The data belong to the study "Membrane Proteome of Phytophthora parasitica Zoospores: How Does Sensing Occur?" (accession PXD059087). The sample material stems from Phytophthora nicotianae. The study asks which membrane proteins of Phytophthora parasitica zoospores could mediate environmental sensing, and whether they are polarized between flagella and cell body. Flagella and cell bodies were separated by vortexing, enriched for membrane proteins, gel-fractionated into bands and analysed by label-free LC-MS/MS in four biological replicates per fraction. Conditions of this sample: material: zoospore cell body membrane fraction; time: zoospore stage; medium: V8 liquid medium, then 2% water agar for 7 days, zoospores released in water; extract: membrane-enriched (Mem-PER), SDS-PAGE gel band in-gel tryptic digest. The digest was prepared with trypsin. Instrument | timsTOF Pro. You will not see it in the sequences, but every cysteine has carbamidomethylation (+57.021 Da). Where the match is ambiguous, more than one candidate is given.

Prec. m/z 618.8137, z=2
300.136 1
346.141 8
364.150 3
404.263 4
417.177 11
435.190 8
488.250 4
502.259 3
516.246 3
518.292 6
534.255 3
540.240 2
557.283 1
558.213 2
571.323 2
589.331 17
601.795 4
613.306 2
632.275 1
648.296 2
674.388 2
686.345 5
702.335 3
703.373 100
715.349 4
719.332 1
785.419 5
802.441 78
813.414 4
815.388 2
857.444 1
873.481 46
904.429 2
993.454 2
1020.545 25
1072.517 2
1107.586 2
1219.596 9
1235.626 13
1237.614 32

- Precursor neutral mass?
  The neutral mass is 1235.613 Da, from (m/z − 1.00728) × 2.

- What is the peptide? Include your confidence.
  ESFAVNANTGVK
Assignment confidence: 0.99

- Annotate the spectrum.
  y7 (703.37), y8 (802.44), y9 (873.48), y10 (1020.55), y6 (589.33), b4-18 (417.18), b4 (435.19), b3-18 (346.14), y5 (518.29), y8-17 (785.42), y7-17 (686.35), y10-17(2+) (502.26), b3 (364.15), b5-18 (516.25), b5 (534.26), b6 (648.30), b11-18 (1072.52), y6-18 (571.32), y11 (1107.59), b7 (719.33)

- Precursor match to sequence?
  Theoretical m/z 618.8146; mass error -1.4 ppm.

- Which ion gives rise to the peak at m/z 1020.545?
  The ion y10 gives the peak at m/z 1020.545; it corresponds to the last 10 residues (FAVNANTGVK), charge 1+.

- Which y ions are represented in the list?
  y5, y6, y7, y8, y9, y10 and y11.

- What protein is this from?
  ABC transporter domain-containing protein (L914_08969, W2NBW0), residues 1868 to 1879 (shared; other genes: 4).